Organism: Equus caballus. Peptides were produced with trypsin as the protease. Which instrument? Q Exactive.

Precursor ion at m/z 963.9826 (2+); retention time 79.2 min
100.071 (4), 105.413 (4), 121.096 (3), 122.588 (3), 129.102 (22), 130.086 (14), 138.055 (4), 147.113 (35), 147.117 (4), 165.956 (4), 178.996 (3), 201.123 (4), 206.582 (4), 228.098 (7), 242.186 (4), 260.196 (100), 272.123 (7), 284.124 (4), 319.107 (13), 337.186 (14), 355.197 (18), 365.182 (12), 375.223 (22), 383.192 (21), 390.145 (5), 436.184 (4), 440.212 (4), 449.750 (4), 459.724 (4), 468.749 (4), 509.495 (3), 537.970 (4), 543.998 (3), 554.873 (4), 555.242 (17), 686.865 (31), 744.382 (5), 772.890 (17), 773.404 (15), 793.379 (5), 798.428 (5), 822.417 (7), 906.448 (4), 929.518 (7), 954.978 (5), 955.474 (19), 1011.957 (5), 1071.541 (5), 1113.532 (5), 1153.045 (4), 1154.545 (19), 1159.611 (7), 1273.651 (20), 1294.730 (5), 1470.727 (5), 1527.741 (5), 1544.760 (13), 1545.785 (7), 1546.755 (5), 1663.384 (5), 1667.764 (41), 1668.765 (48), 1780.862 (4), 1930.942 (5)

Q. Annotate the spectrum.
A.
m/z 129.102: y1-H2O+
m/z 130.086: y1-NH3+
m/z 147.113: y1+
m/z 201.123: int(TV)
m/z 242.186: y2-H2O+
m/z 260.196: y2+
m/z 272.123: int(VGD)
m/z 284.124: b3+
m/z 355.197: a4+
m/z 365.182: b4-H2O+
m/z 375.223: y3+
m/z 383.192: b4+
m/z 440.212: b5+
m/z 555.242: b6+
m/z 686.865: y12++
m/z 744.382: y13++
m/z 772.890: y14++
m/z 822.417: y15++
m/z 929.518: y8+
m/z 954.978: parent-H2O++
m/z 955.474: parent-NH3++
m/z 1154.545: b11+
m/z 1159.611: y10+
m/z 1273.651: y11+
m/z 1470.727: y13-NH3+
m/z 1527.741: y14-NH3+
m/z 1544.760: y14+
m/z 1667.764: b16+
m/z 1668.765: b16+ 13C
m/z 1780.862: b17+

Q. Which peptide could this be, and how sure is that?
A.
- [Gln->pyro-Glu]-QATVGDVNTERPGMLDLK: secure, 99%

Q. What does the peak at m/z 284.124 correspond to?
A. Ion: b3+. m/z: 284.124. Corresponds to the first 3 residues (QAT), charge 1+.

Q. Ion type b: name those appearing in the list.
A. b3, b4, b5, b6, b11, b16 and b17.